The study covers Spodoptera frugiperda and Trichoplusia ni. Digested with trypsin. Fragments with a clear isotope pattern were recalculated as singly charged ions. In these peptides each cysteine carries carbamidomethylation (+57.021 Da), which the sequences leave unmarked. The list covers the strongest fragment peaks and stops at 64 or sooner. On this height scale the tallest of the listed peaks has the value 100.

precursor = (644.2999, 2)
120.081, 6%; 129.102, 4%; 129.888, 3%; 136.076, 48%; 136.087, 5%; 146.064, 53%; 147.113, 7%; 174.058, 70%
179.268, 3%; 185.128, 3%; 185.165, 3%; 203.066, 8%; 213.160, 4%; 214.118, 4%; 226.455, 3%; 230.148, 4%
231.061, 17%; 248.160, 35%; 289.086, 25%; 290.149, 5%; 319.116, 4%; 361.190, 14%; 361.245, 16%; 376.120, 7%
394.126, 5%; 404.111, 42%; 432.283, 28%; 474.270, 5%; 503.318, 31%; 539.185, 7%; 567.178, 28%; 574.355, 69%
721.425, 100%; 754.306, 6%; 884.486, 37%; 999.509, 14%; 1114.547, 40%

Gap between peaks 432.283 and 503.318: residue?
Spacing 71.035 -> alanine (A), residue mass 71.037.

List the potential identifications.
- [+42.0106]-MDDYFAAAITK (99%)

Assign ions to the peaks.
721.43 (y7); 174.06 (b1); 574.36 (y6); 146.06 (a1); 136.08 (imm(Y)); 404.11 (b3); 1114.55 (y10); 884.49 (y8); 248.16 (y2); 503.32 (y5); 567.18 (b4); 432.28 (y4); 289.09 (b2); 231.06 (internal DD); 361.25 (y3); 361.19 (internal FAAA); 999.51 (y9); 203.07 (internal DD-28); 147.11 (y1); 376.12 (a3); 120.08 (imm(F)); 394.13 (internal DDY); 290.15 (internal FAA); 214.12 (internal AAA); 129.10 (y1-18); 230.15 (y2-18); 185.13 (internal AI)

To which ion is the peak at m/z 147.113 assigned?
m/z 147.113 is assigned as y1, that is, the last residue (K), charge 1+.

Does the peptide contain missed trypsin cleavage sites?
The peptide contains none.

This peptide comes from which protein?
Exopolyphosphatase PRUNE1 (LOC113491632, A0A7E5V895, Trichoplusia ni), residues 1 to 11.

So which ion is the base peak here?
The ion at m/z 721.425 is y7, corresponding to the last 7 residues (FAAAITK), charge 1+.